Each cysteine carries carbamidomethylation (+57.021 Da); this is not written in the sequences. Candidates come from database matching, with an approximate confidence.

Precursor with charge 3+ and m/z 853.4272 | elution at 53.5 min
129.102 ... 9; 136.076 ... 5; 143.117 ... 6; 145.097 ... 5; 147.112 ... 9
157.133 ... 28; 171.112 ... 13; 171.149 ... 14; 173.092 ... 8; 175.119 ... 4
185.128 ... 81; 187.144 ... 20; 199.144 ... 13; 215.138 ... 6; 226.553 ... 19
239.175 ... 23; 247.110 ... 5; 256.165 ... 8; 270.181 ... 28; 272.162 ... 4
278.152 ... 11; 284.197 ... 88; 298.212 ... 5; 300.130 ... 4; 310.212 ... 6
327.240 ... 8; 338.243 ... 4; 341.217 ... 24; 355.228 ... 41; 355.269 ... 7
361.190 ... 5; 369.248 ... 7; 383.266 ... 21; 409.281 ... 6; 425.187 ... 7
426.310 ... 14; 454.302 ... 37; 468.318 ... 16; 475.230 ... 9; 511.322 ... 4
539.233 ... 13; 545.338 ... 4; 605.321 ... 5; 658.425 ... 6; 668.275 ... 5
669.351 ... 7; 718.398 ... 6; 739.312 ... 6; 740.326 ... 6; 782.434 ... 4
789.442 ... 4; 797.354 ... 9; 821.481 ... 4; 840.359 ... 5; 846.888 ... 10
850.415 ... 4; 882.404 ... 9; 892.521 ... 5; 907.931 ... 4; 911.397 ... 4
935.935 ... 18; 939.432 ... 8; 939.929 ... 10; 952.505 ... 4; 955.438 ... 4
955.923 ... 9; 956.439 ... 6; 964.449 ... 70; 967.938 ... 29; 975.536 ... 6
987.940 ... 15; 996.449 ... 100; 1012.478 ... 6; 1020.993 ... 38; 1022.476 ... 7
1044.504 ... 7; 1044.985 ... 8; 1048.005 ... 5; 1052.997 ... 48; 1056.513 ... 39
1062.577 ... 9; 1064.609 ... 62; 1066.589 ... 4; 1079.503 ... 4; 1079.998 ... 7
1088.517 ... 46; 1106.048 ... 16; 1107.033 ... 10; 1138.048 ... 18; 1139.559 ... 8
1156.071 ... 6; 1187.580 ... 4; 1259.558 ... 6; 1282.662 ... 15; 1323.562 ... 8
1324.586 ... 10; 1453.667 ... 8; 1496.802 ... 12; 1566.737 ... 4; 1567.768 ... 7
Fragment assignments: 147.112 [y1], 278.152 [y2], 425.187 [y3], 539.233 [y4], 668.275 [y5], 739.312 [y6], 840.359 [y7], 911.397 [y8], 1323.562 [y12], 740.326 [y13^2+], 797.354 [y14^2+], 846.888 [y15^2+], 882.404 [y16^2+], 939.432 [y17^2+], 967.938 [y18^2+], 996.449 [y19^2+], 1052.997 [y20^2+], 1088.517 [y21^2+], 1138.048 [y22^2+], 1187.580 [y23^2+], 185.128 [b2], 284.197 [b3], 383.266 [b4], 454.302 [b5], 129.102 [y1-H2O], 361.190 [y3-CH4SO], 475.230 [y4-CH4SO], 1259.558 [y12-CH4SO], 935.935 [y18-CH4SO^2+], 964.449 [y19-CH4SO^2+], 987.940 [y19-NH3^2+], 1020.993 [y20-CH4SO^2+], 1056.513 [y21-CH4SO^2+], 1079.503 [y21-H2O^2+], 1079.998 [y21-NH3^2+], 1106.048 [y22-CH4SO^2+], 157.133 [a2], 355.269 [a4], 426.310 [a5], 143.117 [internal AV-CO], 145.097 [internal AT-CO], 171.112 [internal AV], 171.149 [internal VV-CO], 173.092 [internal AT], 199.144 [internal VV], 270.181 [internal AVV], 300.130 [internal GGNA], 341.217 [internal AVVA], 939.929 [y17^2+ iso1]
Ranking:
1. LAVVAIGGNAVNRPGEEATAENM[Oxidation]MK (highly likely)
2. LAVVAIGGNAVNRPGEEATAENMM[Oxidation]K (less likely)
Mods: oxidation on M23
Elemental formula: C106H180N32O37S2
Error: -1.2 ppm
Matched intensity: 68%
Bond coverage: 20 of 24
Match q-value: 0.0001
Observed mass: 2557.260 Da

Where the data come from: The biological material was derived from Fervidobacterium pennivorans DSM 9078. Sample details: strain: DSM 9078; genome: CP003260. The digesting enzyme was trypsin. The mass spectrometer used for acquisition was Orbitrap Exploris 480.